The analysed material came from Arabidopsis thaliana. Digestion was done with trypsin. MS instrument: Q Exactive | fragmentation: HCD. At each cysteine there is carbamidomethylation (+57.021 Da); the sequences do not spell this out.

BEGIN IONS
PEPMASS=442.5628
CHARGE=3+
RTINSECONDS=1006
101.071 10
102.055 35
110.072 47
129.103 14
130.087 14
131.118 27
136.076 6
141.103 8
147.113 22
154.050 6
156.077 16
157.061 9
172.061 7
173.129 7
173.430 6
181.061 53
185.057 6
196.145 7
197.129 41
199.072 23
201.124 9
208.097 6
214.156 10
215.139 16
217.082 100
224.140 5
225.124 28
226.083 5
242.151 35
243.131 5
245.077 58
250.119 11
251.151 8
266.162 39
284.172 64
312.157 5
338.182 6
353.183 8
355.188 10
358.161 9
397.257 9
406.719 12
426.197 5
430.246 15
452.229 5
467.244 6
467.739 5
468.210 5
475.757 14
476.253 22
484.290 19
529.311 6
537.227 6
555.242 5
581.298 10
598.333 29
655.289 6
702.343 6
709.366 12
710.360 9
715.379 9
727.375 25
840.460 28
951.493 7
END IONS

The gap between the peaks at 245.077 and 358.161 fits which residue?
Taking the difference yields 113.084, in agreement with leucine or isoleucine (L/I), residue mass 113.084.

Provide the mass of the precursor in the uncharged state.
From (m/z − 1.00728) × 3 we get 1324.667 Da.

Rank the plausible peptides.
{"DELQLENSIHK": "high"}

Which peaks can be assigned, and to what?
101.07,imm Q
102.06,imm E
110.07,imm H
129.10,y(1)-H2O
130.09,y(1)-NH3
147.11,y(1)
173.13,internal SI-CO
201.12,internal SI
214.16,internal LQ-CO
217.08,a(2)
242.15,internal LQ
245.08,b(2)
251.15,internal IH
266.16,y(2)-H2O
284.17,y(2)
338.18,internal SIH
355.19,y(6)-H2O++
358.16,b(3)
397.26,y(3)
452.23,internal NSIH
468.21,b(4)-H2O
475.76,y(8)-H2O++
476.25,y(8)-NH3++
484.29,y(4)
581.30,b(5)-H2O
598.33,y(5)
709.37,y(6)-H2O
727.38,y(6)
840.46,y(7)
951.49,y(8)-NH3

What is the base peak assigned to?
The peak at m/z 217.082 belongs to a(2), i.e. the first 2 residues (DE), charge 1+, minus CO.

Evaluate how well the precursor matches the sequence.
From the calculated m/z, 442.5614, an error of +3.2 ppm follows.

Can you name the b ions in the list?
b2 and b3.

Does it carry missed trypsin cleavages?
There are none.